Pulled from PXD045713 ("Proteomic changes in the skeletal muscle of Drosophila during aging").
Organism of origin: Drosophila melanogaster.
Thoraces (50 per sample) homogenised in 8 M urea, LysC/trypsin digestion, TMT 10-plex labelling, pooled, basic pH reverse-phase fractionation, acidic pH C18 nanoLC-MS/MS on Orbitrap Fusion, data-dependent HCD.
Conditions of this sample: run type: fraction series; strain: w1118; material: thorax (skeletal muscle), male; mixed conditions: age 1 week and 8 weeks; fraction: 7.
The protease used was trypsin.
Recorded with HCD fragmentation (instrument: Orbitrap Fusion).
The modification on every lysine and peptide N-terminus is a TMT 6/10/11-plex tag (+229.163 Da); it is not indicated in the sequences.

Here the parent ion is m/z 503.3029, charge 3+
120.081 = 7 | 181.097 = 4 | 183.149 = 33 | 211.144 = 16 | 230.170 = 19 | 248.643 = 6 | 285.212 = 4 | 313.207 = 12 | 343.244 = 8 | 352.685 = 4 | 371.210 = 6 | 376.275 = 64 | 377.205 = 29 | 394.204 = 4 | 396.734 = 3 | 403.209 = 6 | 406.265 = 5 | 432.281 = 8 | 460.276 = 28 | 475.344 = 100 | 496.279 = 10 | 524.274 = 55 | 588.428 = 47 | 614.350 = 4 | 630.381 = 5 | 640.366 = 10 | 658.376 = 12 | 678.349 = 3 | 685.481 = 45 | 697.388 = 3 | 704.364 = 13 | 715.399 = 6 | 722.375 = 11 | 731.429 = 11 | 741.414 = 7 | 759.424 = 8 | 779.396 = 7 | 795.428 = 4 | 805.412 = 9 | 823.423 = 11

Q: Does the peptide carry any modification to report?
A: Yes; oxidation on M1.

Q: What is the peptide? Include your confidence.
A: M[Oxidation]FPTTPLVK, 99%

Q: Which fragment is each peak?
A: 376.275 is y1 +K, 475.344 is y2 +V, 588.428 is y3 +L, 685.481 is y4 +P, 343.244 is y4(2+), 377.205 is b1 +M[Oxidation], 524.274 is b2 +F, 722.375 is b4 +PT, 823.423 is b5 +T, 460.276 is b2-CH4SO, 658.376 is b4-CH4SO, 704.364 is b4-H2O, 759.424 is b5-CH4SO, 805.412 is b5-H2O, 496.279 is a2, 795.428 is a5, 183.149 is int PL-CO, 211.144 is int PL, 120.081 is immonium F, 230.170 is tag ion

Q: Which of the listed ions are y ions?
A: y1, y2, y3 and y4.

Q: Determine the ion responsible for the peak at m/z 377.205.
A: The signal at m/z 377.205 corresponds to b1, namely the first residue (M), charge 1+.

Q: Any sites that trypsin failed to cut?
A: None.

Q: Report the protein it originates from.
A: UTP--glucose-1-phosphate uridylyltransferase (Ugp, Q9VSW1), residues 434 to 442; the same sequence is also encoded elsewhere (other genes: 1).